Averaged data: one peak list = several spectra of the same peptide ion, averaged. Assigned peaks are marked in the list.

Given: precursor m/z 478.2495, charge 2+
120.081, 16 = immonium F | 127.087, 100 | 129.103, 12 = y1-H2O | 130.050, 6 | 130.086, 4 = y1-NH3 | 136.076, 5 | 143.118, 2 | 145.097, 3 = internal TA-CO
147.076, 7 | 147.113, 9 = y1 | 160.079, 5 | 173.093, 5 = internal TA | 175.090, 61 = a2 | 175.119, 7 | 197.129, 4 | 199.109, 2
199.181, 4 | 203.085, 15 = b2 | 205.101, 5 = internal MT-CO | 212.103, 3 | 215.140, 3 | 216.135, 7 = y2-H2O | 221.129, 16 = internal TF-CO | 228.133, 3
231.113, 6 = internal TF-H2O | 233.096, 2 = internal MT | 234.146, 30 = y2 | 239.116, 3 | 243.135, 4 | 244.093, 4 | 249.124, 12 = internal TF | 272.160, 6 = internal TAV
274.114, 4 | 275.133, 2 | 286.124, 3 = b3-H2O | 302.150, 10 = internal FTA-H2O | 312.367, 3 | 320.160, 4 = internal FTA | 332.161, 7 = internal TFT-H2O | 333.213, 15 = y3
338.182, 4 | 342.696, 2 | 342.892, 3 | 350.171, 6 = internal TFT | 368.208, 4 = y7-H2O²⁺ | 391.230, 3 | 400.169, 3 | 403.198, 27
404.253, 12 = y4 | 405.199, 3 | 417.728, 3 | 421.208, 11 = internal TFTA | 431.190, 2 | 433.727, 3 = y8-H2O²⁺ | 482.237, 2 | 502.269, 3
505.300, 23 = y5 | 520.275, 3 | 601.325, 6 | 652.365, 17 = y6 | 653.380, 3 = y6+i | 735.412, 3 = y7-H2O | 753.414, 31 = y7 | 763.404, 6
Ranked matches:
#1 AMTFTAVSK, 0.99
Explained intensity: 60%
Backbone bonds with an ion: 7 of 8
Order not fixed by the main ion series: A1-M2

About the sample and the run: Organism(s): Homo sapiens. The technique used to fragment the peptides was HCD.